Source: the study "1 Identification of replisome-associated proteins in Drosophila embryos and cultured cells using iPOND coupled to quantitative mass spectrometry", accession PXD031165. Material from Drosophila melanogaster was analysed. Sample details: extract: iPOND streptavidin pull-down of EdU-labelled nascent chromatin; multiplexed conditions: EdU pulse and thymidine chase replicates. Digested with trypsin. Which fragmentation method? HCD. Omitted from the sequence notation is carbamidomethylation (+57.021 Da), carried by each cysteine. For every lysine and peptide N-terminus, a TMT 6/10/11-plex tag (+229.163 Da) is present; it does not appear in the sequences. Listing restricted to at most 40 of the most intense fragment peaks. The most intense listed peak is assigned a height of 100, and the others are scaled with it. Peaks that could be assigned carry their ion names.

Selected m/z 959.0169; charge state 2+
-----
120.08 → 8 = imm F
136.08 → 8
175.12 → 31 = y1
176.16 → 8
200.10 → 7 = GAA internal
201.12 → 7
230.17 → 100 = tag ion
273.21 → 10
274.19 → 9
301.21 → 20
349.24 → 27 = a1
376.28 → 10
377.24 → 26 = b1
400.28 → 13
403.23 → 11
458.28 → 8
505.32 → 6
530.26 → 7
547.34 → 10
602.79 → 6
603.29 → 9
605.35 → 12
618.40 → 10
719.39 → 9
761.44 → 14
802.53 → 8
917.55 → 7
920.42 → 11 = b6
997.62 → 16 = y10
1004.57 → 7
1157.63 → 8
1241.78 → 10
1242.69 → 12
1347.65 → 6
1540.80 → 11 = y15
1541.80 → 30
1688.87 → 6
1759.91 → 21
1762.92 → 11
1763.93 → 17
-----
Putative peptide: FPSDEDLNGAAVALLR [60%]